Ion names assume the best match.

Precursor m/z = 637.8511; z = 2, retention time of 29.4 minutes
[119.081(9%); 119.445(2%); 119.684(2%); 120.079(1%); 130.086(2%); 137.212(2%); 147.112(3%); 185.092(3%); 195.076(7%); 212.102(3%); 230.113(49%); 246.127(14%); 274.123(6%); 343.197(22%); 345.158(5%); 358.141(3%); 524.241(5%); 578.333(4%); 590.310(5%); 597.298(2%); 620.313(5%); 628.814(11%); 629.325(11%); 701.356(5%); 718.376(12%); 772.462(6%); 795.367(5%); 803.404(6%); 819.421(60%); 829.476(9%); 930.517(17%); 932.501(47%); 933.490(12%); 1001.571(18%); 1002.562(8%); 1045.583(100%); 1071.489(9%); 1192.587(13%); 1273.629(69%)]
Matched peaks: 147.11 = y1+ +K, 590.31 = y5+, 718.38 = y6+ +Q, 819.42 = y7+ +T, 932.50 = y8+ +L, 1045.58 = y9+ +L, 230.11 = b2+ +TQ, 343.20 = b3+ +L, 130.09 = y1-NH3+, 212.10 = b2-H2O+
Possible sequences:
1) TQLLTQNSELK (99%)
Formula: C54H95N15O20 | Mass error: -0.1 ppm | Cleavages seen: 6 of 10 | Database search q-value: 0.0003 | Protein's organism: Drosophila melanogaster | Precursor neutral mass: 1273.688 Da

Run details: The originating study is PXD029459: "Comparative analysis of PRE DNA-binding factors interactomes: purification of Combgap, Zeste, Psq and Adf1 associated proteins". Species sampled: Drosophila melanogaster. Proteins were cut into peptides with trypsin. Measurements were performed with Orbitrap Fusion Lumos as the instrument.